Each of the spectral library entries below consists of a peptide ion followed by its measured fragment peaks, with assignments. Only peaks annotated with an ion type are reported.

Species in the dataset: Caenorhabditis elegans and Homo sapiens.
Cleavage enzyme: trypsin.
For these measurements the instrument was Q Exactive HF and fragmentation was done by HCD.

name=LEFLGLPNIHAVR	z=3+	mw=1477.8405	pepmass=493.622
pk 102.056 14 = immonium E
pk 110.072 21 = immonium H
pk 120.081 100 = immonium F
pk 143.118 14 = int(LG-CO)
pk 171.112 5 = int(LG)
pk 175.119 14 = y1
pk 212.103 14 = int(PN)
pk 215.139 38 = a2
pk 223.154 6 = int(IH-CO)
pk 233.165 21 = int(FL-CO)
pk 243.134 32 = b2
pk 251.150 10 = int(IH)
pk 261.160 14 = int(FL)
pk 318.182 18 = int(FLG)
pk 345.224 8 = y3
pk 355.208 5 = y6++
pk 395.222 5 = y7-NH3++
pk 403.735 47 = y7++
pk 482.284 14 = y4
pk 595.375 7 = y5
pk 709.414 8 = y6
pk 806.465 43 = y7
pk 976.577 11 = y9
$$$$
Confidence in the match: almost certain

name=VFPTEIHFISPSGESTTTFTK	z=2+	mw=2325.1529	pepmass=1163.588
pk 199.108 20 = int(PT)
pk 219.149 37 = a2
pk 247.143 25 = b2
pk 248.161 36 = y2
pk 285.134 28 = int(HF)
pk 310.139 49 = int(PTE-H2O)
pk 328.150 70 = int(PTE)
pk 395.229 33 = y3
pk 398.219 28 = int(IHF)
pk 441.235 56 = int(PTEI)
pk 496.280 29 = y4
pk 574.287 23 = b5
pk 578.293 42 = int(PTEIH)
pk 597.328 25 = y5
pk 687.369 27 = b6
pk 698.369 16 = y6
pk 725.361 55 = int(PTEIHF)
pk 785.402 27 = y7
pk 796.431 20 = a7
pk 820.400 28 = y15++
pk 824.435 41 = b7
pk 971.495 59 = b8
pk 1040.514 41 = y19++
pk 1084.581 35 = b9
pk 1154.575 14 = precursor-H2O++
pk 1155.551 90 = y11
pk 1171.615 21 = b10
pk 1242.583 100 = y12
pk 1355.672 63 = y13
pk 1502.738 64 = y14
pk 1639.792 73 = y15
$$$$
Confidence in the match: almost certain

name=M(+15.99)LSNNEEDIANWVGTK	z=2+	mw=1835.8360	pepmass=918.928
pk 129.103 28 = y1-H2O
pk 130.087 25 = y1-NH3
pk 147.113 34 = y1
pk 159.092 13 = immonium W
pk 197.128 25 = b2-CH4SO
pk 201.123 20 = int(LS)
pk 233.132 100 = a2
pk 248.161 12 = y2
pk 261.126 51 = b2
pk 305.182 59 = y3
pk 315.168 13 = int(LSN)
pk 348.160 17 = b3
pk 404.250 28 = y4
pk 590.335 23 = y5
pk 631.315 16 = y11++
pk 704.376 22 = y6
pk 775.410 36 = y7
pk 888.485 16 = y8
pk 1003.524 20 = y9
pk 1132.573 21 = y10
pk 1261.601 15 = y11
pk 1489.696 12 = y13
pk 1576.709 15 = y14
$$$$
Confidence in the match: almost certain

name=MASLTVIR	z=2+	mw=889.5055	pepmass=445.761
pk 74.061 4 = immonium T
pk 86.097 33 = immonium L/I
pk 104.053 100 = immonium M
pk 159.077 5 = int(AS)
pk 173.129 18 = int(SL-CO)
pk 175.090 94 = a2
pk 175.118 31 = y1
pk 201.123 9 = int(SL)
pk 203.085 40 = b2
pk 271.176 10 = y2-NH3
pk 272.107 11 = b3-H2O
pk 284.163 5 = int(SLT-H2O)
pk 288.202 8 = y2
pk 290.116 13 = b3
pk 302.170 5 = int(SLT)
pk 335.716 8 = y6-H2O++
pk 387.272 10 = y3
pk 488.319 41 = y4
pk 601.403 17 = y5
pk 670.427 4 = y6-H2O
pk 688.436 77 = y6
pk 741.459 6 = y7-H2O
pk 759.473 50 = y7
$$$$
Confidence in the match: almost certain

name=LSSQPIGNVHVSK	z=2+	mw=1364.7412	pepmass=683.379
pk 101.071 35 = immonium Q
pk 110.072 37 = immonium H
pk 129.102 58 = y1-H2O
pk 130.086 30 = y1-NH3
pk 147.113 60 = y1
pk 173.128 39 = a2
pk 183.113 37 = b2-H2O
pk 198.087 15 = int(SQ-H2O)
pk 201.123 95 = b2
pk 216.099 32 = int(SQ)
pk 234.144 23 = y2
pk 270.144 21 = b3-H2O
pk 470.271 19 = y4
pk 475.774 27 = y9++
pk 618.334 19 = int(PIGNVH)
pk 740.414 25 = y7
pk 950.544 100 = y9
$$$$
Confidence in the match: almost certain